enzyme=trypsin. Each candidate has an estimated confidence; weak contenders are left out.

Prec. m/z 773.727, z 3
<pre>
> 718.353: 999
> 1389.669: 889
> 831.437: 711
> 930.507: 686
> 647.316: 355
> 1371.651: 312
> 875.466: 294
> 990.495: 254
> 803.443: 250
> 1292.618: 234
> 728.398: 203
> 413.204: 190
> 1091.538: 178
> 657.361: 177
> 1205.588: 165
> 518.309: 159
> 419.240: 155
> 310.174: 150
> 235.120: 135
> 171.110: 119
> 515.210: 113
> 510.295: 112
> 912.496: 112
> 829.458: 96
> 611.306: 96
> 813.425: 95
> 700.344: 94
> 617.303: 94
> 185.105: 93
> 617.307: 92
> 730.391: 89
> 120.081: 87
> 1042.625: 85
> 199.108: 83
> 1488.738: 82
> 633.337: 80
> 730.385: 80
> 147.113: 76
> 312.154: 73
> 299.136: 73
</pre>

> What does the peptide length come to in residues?
21 residues long.

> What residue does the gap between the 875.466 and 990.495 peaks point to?
Gap of 115.029 observed, consistent with residue mass 115.027 for aspartate (D).

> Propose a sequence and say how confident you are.
  TPVDPHAIVPSNTDFAFSLYK (secure)

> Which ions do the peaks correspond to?
  147.113 y1
  310.174 y2
  510.295 y4
  657.361 y5
  728.398 y6
  875.466 y7
  990.495 y8
  1091.538 y9
  1205.588 y10
  1292.618 y11
  1389.669 y12
  1488.738 y13
  199.108 b2
  413.204 b4
  647.316 b6
  718.353 b7
  831.437 b8
  930.507 b9
  1371.651 y12-H2O
  700.344 b7-H2O
  813.425 b8-H2O
  912.496 b9-H2O
  803.443 a8
  235.120 internal PH
  299.136 internal PSN
  312.154 internal PVD
  419.240 internal PHAI
  515.210 internal PSNTD
  518.309 internal PHAIV
  617.307 internal PVDPHA
  120.081 F immonium

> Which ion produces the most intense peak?
m/z 718.353 = b7; the first 7 residues (TPVDPHA), charge 1+.

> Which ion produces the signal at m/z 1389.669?
It is y12 at m/z 1389.669: the last 12 residues (PSNTDFAFSLYK), charge 1+.

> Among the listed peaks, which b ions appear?
b2, b4, b6, b7, b8 and b9.

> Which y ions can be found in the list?
y1, y2, y4, y5, y6, y7, y8, y9, y10, y11, y12 and y13.